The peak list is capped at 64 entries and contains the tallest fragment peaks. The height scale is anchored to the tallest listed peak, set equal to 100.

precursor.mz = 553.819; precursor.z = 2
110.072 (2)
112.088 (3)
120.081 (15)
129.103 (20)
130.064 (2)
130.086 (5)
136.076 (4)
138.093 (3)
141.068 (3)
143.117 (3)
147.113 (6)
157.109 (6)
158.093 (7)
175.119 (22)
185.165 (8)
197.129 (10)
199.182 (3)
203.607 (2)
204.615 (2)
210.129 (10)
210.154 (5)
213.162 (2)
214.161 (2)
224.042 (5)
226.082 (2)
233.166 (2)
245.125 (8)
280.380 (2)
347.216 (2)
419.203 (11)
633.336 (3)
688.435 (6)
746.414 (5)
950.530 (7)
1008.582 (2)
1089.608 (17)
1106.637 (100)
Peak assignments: 175.119 y1, 688.435 y6, 950.530 y8, 419.203 b3, 633.336 b5, 746.414 b6, 157.109 y1-H2O, 158.093 y1-NH3, 245.125 y2-NH3, 1106.637 prec, 112.088 Imm-R-NH3, 120.081 Imm-F
Best candidate: RFDLTLVSR [near certain, 99%]
Modifications: none
Formula: C49H83N15O14
Share of listed intensity explained: 61%
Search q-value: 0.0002
Protein: Transcriptional regulator ManR (manR, O31644)
Residues: 141-149
Order not fixed by the main ion series: F2-D3, L4-T5, V7-S8

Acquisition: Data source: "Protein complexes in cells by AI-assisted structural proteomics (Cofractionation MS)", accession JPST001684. Sample organism: Bacillus subtilis subsp. subtilis str. 168. Conditions of this sample: strain: 168. Enzymatic digestion was performed using trypsin. For these measurements the instrument was Q Exactive.